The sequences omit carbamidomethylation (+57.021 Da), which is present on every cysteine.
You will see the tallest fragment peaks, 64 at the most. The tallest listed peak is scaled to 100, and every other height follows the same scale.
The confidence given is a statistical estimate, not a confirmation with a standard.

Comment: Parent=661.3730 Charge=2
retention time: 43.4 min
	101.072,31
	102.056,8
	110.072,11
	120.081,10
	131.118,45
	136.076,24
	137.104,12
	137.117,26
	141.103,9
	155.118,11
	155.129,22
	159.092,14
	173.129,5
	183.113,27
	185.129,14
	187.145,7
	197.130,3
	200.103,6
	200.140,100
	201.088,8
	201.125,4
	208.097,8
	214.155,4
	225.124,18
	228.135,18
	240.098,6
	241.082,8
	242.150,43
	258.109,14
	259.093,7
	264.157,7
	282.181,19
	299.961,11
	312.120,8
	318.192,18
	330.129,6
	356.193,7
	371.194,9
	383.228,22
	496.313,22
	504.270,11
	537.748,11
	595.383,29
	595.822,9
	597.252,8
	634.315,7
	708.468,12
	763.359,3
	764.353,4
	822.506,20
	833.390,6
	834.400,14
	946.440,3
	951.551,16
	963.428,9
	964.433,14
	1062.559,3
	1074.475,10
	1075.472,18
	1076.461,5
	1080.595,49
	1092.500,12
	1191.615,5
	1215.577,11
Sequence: LQEENLVITPR(+10) (confidence 0.99)
Error: +2.8 ppm | Explained intensity: 35% | From protein: Villin-1 (VIL1, P09327) | Protein positions: 610-620 | Precursor neutral mass: 1320.731 Da | Stretches of unproven order: L1-Q2
Peak identities:
  101.072 imm Q
  102.056 imm E
  185.129 y1
  214.155 a2
  225.124 b2-NH3
  242.150 b2
  282.181 y2
  371.194 b3
  383.228 y3
  496.313 y4
  595.383 y5
  595.822 y10-H2O^2
  597.252 b5-NH3
  708.468 y6
  822.506 y7
  951.551 y8
  1080.595 y9

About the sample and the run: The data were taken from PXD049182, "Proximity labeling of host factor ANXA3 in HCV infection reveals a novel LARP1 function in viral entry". Sample conditions: organism: Homo sapiens; hepatitis C virus; strain: Huh7.5; material: cell lysate streptavidin pull-down; extract: biotinylated proteins, streptavidin enrichment, in-gel trypsin digest. Digestion protease: trypsin. Fragment spectra were generated by HCD and measured on Q Exactive.